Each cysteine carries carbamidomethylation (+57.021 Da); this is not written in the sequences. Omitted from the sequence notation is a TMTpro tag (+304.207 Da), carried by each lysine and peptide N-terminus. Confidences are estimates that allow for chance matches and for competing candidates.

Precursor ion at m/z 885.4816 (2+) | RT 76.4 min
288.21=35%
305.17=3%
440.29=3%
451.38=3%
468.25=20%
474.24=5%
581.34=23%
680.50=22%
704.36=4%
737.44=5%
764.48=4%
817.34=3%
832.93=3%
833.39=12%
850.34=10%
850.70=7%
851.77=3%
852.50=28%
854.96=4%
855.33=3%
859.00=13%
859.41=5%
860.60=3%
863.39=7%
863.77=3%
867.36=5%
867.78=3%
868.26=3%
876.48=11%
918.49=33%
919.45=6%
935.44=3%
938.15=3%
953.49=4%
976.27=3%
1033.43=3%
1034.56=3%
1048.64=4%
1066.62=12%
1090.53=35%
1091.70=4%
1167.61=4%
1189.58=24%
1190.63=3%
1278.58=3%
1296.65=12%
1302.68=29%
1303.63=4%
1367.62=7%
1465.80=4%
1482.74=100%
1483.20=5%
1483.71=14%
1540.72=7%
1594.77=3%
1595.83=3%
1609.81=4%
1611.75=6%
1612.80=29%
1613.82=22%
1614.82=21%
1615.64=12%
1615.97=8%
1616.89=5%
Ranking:
- YLVGDTITEADIR, 99%
PTMs: only the fixed ones; Molecular formula: C72[13C]7H129N17[15N]2O26; Mass error: -2.6 ppm; Matched intensity: 65%; Bonds covered: 12 of 12; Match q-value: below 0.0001; Source protein: Glutathione S-transferase domain protein (KY5_7804c, A0A291QMN9); Residues: 218-230
Assignments: {"288.21": "y2", "474.24": "y4", "704.36": "y6", "817.34": "y7", "918.49": "y8", "1033.43": "y9", "1090.53": "y10", "1189.58": "y11", "1302.68": "y12", "468.25": "b1", "581.34": "b2", "680.50": "b3", "737.44": "b4", "852.50": "b5", "953.49": "b6", "1066.62": "b7", "1167.61": "b8", "1296.65": "b9", "1367.62": "b10", "1482.74": "b11", "1595.83": "b12", "935.44": "b6-H2O", "1048.64": "b7-H2O", "440.29": "a1", "876.48": "parent-H2O++", "919.45": "y8 isotope", "1091.70": "y10 isotope", "1190.63": "y11 isotope", "1303.63": "y12 isotope"}

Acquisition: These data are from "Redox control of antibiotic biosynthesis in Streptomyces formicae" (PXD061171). Sample from Streptomyces formicae. Digestion enzyme: trypsin. Which instrument and fragmentation? Orbitrap Eclipse and CID. Fragments were measured at unit resolution, so match them within 0.5 m/z.